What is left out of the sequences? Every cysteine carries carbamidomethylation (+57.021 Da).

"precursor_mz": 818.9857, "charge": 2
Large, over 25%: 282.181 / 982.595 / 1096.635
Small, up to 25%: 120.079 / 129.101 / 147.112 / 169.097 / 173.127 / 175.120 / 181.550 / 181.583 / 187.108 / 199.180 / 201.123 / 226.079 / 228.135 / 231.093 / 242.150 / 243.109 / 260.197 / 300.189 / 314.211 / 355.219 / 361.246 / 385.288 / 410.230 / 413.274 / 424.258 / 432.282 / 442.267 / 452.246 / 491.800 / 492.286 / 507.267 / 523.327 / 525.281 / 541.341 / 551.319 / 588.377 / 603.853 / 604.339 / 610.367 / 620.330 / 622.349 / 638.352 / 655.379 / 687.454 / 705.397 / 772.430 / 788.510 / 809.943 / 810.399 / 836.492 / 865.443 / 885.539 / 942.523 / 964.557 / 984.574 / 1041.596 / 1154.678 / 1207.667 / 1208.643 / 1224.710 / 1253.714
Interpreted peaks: y1-H2O = 129.101, y1 = 147.112, b2-H2O = 169.097, int SL-CO = 173.127, b2 = 187.108, int SL = 201.123, int GVA = 228.135, int LQ = 242.150, int QN = 243.109, y2 = 260.197, b3-H2O = 282.181, b3 = 300.189, y3 = 361.246, b4 = 413.274, y4 = 432.282, int SLLQ = 442.267, y10²⁺ = 491.800, b5-H2O = 523.327, b5 = 541.341, int PPTVGV = 551.319, y6 = 588.377, y12-H2O²⁺ = 603.853, y12-NH3²⁺ = 604.339, b6-NH3 = 638.352, b6 = 655.379, y9 = 885.539, y10 = 982.595, y11 = 1096.635, y12-NH3 = 1207.667
Likeliest peptide: VSLLQNPPTVGVATLK (firm, 99%)
Elemental formula: C74H129N19O22; Calculated monoisotopic mass: 1635.9560 Da; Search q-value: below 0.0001; Protein's organism: Homo sapiens; Precursor neutral mass: 1635.957 Da; Order taken from the database: V1-S2, P8-V10, G11-V12

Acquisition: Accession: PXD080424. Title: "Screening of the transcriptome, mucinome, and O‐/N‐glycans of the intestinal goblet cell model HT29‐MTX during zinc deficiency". Organism(s): Homo sapiens. Digest: trypsin. Run on Orbitrap Eclipse, fragmented with HCD.